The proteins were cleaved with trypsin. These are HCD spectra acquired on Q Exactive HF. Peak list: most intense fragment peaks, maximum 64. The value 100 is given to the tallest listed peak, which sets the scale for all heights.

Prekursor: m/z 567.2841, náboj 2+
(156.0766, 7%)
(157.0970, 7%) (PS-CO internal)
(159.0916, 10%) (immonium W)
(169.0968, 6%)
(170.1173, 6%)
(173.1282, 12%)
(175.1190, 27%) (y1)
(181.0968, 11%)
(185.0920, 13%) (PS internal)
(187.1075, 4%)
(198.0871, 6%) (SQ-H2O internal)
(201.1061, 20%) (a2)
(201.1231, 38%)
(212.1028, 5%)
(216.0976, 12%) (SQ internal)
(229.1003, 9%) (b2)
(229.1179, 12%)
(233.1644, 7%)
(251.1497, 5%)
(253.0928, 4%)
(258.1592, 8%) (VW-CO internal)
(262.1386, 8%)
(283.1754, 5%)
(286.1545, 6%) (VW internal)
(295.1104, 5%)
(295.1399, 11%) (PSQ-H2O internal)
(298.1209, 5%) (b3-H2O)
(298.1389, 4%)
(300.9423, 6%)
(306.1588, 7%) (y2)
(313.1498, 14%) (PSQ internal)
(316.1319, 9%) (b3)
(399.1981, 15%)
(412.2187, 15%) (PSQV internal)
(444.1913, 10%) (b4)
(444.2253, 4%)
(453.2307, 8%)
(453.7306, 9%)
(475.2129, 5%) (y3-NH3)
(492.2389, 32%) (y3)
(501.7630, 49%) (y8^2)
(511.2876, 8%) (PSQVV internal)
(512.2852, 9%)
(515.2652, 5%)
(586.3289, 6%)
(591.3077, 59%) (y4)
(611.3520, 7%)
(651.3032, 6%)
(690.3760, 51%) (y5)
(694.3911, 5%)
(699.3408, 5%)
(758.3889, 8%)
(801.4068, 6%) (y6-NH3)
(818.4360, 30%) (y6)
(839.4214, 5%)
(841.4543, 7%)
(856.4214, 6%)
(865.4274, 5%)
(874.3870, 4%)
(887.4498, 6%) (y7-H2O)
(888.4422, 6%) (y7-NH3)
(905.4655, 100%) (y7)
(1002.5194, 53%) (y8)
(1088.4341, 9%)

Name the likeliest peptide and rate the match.
MPSQVVWMR
Confidence: confident

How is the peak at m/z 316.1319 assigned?
m/z 316.1319 corresponds to b3, i.e. the first 3 residues (MPS), charge 1+.

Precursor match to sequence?
Theory gives m/z 567.2834; the error is then +1.3 ppm.

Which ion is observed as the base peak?
What appears at m/z 905.4655 is y7, namely the last 7 residues (SQVVWMR), charge 1+.

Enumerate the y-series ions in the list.
y1, y2, y3, y4, y5, y6, y7 and y8.